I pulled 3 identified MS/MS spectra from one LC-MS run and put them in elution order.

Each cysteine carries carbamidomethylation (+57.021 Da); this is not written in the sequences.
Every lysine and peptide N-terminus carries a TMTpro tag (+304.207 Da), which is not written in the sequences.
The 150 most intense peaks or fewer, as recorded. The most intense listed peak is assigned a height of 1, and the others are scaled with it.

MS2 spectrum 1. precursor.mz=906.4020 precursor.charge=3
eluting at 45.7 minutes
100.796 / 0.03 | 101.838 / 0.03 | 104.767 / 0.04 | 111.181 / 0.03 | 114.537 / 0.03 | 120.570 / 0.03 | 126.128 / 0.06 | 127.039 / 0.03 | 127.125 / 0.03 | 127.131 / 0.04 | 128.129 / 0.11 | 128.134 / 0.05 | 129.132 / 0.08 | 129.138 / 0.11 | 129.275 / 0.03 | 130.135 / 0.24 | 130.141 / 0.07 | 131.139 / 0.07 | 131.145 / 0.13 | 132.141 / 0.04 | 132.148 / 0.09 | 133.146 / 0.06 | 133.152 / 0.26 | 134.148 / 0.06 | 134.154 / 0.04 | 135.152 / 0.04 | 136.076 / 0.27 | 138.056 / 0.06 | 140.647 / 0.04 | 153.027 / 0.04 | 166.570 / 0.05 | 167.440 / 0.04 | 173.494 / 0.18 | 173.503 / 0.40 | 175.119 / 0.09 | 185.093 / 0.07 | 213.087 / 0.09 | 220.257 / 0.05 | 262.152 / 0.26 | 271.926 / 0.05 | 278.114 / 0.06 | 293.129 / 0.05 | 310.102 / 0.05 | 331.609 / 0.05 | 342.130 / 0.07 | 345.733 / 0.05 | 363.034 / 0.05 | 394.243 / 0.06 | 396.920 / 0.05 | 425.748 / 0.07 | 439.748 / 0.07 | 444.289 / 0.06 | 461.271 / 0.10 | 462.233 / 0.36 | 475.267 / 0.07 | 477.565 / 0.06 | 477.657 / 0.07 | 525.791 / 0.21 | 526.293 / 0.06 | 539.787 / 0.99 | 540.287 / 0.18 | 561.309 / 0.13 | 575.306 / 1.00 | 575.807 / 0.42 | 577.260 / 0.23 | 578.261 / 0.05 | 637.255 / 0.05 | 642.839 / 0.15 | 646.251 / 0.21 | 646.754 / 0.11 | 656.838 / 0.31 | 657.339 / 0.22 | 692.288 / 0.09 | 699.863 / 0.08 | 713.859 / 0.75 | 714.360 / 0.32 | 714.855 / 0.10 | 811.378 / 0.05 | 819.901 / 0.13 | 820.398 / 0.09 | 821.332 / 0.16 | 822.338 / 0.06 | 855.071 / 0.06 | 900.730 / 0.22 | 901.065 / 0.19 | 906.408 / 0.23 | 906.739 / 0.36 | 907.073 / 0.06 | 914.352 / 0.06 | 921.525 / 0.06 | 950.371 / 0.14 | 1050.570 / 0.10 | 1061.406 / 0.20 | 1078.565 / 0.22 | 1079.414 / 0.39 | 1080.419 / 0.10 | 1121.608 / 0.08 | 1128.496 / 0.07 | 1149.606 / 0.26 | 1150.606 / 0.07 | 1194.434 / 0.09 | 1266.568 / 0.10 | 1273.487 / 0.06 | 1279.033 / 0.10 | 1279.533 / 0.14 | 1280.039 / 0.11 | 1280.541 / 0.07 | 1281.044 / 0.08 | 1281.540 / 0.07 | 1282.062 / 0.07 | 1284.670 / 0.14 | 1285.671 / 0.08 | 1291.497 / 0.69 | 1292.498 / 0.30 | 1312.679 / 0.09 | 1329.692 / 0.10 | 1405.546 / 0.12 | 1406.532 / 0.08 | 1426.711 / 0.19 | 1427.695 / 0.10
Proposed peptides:
1. RASVCAEAYNPDEEEDDAESR	confident
Organism: Mus musculus
Order not shown by the fragments: R1-C5, A18-E19
Fragment matches:
* 575.31 = b8++
* 539.79 = b7++
* 713.86 = b10++
* 1291.50 = y11
* 575.81 = b8++ isotope
* 1079.41 = y9
* 462.23 = y4
* 906.74 = precursor+++ isotope
* 714.36 = b10++ isotope
* 656.84 = b9++
* 1292.50 = y11 isotope
* 136.08 = immonium Y
* 133.15 = reporter
* 1149.61 = b8
* 262.15 = y2
* 130.14 = reporter
* 906.41 = precursor+++
* 577.26 = y5
* 657.34 = b9++ isotope
* 900.73 = precursor-NH3+++
* 1078.57 = b7
* 646.25 = y11++
* 1061.41 = y9-H2O
* 1426.71 = b10
* 901.07 = precursor-NH3+++ isotope
* 540.29 = b7++ isotope
* 821.33 = y7
* 950.37 = y8
* 1284.67 = a9
* 131.15 = reporter
* 819.90 = b12++
* 1405.55 = y12
* 128.13 = reporter
* 129.14 = reporter
* 646.75 = y11++ isotope
* 1050.57 = a7
* 1080.42 = y9 isotope
* 714.86 = b10++ 2nd isotope
* 1312.68 = b9
* 1194.43 = y10
* 175.12 = y1
* 213.09 = internal-PD
* 132.15 = reporter
* 692.29 = y6
* 820.40 = b12++ isotope
* 1121.61 = a8
* 129.13 = reporter
* 1285.67 = a9 isotope
* 342.13 = internal-PDE
* 475.27 = b6++
* 1150.61 = b8 isotope
* 131.14 = reporter
* 1128.50 = b17++
* 185.09 = internal-PD-CO
* 439.75 = b5++
* 130.14 = reporter
* 1273.49 = y11-H2O
* 907.07 = precursor+++ 2nd isotope
* 278.11 = internal-YN
* 822.34 = y7 isotope
* 126.13 = reporter
* 134.15 = reporter
* 133.15 = reporter
* 128.13 = reporter
* 811.38 = b12-NH3++
* 578.26 = y5 isotope
* 134.15 = reporter
* 135.15 = reporter
* 132.14 = reporter
* 127.13 = reporter
* 127.13 = reporter

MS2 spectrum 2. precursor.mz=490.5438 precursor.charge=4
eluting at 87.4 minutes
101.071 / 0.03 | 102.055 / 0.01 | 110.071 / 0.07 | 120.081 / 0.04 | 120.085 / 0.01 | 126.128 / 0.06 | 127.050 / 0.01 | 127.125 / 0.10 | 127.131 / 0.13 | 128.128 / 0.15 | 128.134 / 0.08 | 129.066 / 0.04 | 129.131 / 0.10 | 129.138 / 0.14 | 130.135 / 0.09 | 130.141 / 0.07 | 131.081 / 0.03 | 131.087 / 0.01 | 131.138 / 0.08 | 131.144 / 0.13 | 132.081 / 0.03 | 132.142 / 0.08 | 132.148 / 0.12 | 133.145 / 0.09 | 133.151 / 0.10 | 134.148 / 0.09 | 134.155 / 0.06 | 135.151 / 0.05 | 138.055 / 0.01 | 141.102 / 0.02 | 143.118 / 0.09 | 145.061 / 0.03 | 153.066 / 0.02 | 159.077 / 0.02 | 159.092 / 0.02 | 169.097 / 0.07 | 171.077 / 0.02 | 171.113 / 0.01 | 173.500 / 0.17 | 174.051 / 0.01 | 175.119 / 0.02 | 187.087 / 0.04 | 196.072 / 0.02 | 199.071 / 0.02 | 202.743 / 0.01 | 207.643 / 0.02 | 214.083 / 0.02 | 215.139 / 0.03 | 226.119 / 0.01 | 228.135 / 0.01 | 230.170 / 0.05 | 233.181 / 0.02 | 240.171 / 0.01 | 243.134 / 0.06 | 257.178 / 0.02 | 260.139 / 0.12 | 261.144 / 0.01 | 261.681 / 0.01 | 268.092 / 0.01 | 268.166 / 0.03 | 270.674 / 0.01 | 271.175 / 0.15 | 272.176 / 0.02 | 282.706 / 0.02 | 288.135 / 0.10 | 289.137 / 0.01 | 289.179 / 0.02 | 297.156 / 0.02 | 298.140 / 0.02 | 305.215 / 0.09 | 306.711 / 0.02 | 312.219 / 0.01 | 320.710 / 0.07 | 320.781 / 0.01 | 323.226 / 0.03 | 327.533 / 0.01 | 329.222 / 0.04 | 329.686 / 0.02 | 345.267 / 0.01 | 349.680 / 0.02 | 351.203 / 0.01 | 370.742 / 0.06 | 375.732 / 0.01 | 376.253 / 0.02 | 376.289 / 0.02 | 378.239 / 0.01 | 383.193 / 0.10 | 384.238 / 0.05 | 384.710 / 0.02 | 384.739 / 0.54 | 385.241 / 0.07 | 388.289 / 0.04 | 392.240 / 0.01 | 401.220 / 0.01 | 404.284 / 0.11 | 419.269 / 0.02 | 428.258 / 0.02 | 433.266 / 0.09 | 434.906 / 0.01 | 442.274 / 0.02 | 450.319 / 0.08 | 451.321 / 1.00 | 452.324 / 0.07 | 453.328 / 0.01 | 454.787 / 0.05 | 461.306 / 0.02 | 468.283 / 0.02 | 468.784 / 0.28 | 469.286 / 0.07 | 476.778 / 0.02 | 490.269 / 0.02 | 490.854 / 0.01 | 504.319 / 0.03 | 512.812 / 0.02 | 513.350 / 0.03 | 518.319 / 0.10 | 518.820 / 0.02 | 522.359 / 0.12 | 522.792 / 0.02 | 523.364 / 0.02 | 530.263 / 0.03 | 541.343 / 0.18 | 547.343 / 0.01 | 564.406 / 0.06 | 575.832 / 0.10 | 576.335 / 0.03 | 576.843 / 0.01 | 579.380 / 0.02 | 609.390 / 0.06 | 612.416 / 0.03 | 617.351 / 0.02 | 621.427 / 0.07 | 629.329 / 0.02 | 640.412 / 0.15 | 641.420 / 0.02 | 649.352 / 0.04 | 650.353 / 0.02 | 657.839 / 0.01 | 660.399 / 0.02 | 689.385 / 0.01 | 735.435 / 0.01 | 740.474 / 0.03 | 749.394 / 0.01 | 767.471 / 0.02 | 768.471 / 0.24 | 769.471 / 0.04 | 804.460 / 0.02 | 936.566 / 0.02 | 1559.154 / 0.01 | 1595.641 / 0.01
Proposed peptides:
1. VHVQPAVDTSGIK	confident
Organism: Mus musculus
Order not shown by the fragments: T9-S10
Fragment matches:
* 451.32 = y1
* 384.74 = b4++
* 468.78 = b6++
* 768.47 = b4
* 541.34 = b2
* 640.41 = b3
* 128.13 = reporter
* 271.18 = b2++
* 129.14 = reporter
* 127.13 = reporter
* 131.14 = reporter
* 132.15 = reporter
* 404.28 = b1
* 133.15 = reporter
* 575.83 = b8++
* 127.13 = reporter
* 518.32 = b7++
* 129.13 = reporter
* 383.19 = internal-PAVD
* 130.14 = reporter
* 305.22 = whole tag
* 143.12 = internal-AV-CO
* 133.15 = reporter
* 433.27 = b5++
* 134.15 = reporter
* 131.14 = reporter
* 132.14 = reporter
* 128.13 = reporter
* 385.24 = b4++ isotope
* 169.10 = internal-PA
* 130.14 = reporter
* 320.71 = b3++
* 110.07 = immonium H
* 621.43 = y3
* 452.32 = y1 isotope
* 469.29 = b6++ isotope
* 134.16 = reporter
* 126.13 = reporter
* 564.41 = y2
* 135.15 = reporter
* 769.47 = b4 isotope
* 612.42 = a3
* 101.07 = immonium Q
* 576.34 = b8++ isotope
* 513.35 = a2
* 268.17 = internal-PAV
* 145.06 = internal-SG
* 740.47 = a4
* 297.16 = internal-QPA
* 376.29 = a1
* 617.35 = b9-H2O++
* 936.57 = b6
* 282.71 = y2++
* 518.82 = b7++ isotope
* 641.42 = b3 isotope
* 141.10 = internal-PA-CO
* 127.05 = internal-SG-H2O
* 375.73 = b4-H2O++
* 453.33 = y1 2nd isotope
* 226.12 = internal-QP
* 228.14 = internal-VQ
* 171.11 = internal-AV

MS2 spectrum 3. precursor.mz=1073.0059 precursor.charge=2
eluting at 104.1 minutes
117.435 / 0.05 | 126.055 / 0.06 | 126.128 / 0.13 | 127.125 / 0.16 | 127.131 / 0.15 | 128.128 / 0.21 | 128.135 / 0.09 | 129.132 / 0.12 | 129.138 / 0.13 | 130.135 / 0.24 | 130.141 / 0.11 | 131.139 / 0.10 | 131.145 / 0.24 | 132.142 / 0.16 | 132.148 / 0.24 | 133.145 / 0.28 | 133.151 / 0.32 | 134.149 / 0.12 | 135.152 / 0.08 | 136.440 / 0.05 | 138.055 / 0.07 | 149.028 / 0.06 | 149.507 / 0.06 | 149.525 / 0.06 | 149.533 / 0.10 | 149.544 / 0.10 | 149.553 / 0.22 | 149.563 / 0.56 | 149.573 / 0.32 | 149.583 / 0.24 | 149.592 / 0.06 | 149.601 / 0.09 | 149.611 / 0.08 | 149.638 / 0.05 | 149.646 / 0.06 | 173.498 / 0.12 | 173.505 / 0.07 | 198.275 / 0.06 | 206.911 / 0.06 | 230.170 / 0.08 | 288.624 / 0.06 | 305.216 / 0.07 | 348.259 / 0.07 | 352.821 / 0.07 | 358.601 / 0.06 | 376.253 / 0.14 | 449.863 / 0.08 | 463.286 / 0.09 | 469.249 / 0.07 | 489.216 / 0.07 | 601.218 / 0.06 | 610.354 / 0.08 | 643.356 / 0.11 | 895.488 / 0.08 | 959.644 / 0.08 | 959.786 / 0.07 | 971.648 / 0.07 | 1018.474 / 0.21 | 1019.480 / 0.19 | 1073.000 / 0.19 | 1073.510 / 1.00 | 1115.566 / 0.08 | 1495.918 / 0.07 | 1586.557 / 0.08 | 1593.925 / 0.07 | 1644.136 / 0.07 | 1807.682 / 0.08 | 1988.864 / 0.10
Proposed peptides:
1. ASFCLEDTNCPSGVQR	probable
Organism: Mus musculus
Order not shown by the fragments: C4-D7, T8-C10, P11-R16
Fragment matches:
* 133.15 = reporter
* 133.15 = reporter
* 132.15 = reporter
* 130.14 = reporter
* 131.15 = reporter
* 128.13 = reporter
* 1018.47 = y9
* 1019.48 = y9 isotope
* 132.14 = reporter
* 127.13 = reporter
* 127.13 = reporter
* 376.25 = b1
* 129.14 = reporter
* 126.13 = reporter
* 134.15 = reporter
* 129.13 = reporter
* 643.36 = y6
* 130.14 = reporter
* 131.14 = reporter
* 463.29 = b2
* 128.14 = reporter
* 135.15 = reporter
* 610.35 = b3
* 305.22 = whole tag
* 348.26 = a1

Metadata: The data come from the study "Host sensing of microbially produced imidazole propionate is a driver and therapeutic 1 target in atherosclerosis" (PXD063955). The sample analysed here came from Mus musculus. The protease used was trypsin. Fragmentation by HCD; spectra measured on Orbitrap Fusion.